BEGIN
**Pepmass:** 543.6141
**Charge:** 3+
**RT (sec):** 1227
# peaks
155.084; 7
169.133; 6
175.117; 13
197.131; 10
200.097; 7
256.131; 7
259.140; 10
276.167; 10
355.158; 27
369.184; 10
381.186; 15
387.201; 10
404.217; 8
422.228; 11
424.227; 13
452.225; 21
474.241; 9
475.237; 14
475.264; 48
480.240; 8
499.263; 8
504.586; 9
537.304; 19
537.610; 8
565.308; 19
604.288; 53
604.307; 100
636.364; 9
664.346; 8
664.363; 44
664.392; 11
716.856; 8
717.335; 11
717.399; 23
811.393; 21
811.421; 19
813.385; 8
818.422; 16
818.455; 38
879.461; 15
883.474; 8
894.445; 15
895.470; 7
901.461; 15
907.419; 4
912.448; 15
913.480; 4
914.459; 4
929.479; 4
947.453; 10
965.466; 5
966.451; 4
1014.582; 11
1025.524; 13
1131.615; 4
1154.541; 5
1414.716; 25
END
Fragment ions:
169.133: a2
175.117: y1
197.131: b2
259.140: y2-NH3
276.167: y2
355.158: int(PGEA)
387.201: y3-NH3
474.241: y8-H2O++
475.264: y4
480.240: b5
537.610: parent-H2O+++
604.307: y5
636.364: a7
664.363: b7
716.856: y13++
717.399: y6
811.393: b8
818.422: y7
894.445: b9-H2O
912.448: b9
947.453: y8-H2O
965.466: y8
1025.524: b10
1414.716: y13-H2O
Peptide: VPPGEALM(ox)TLEAQTR
Certainty: 0.99
Modifications: oxidation on M8; Share of listed intensity explained: 54%; Measured neutral mass: 1627.820 Da; Order not fixed by the main ion series: V1-P2, P3-E5, A6-L7, A12-Q13

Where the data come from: Conditions of this sample: organism: Mycobacterium bovis BCG; medium: Sauton medium; extract: SDS-PAGE gel band, in-gel trypsin digest. The enzyme used for digestion was trypsin. Acquired on TripleTOF 5600.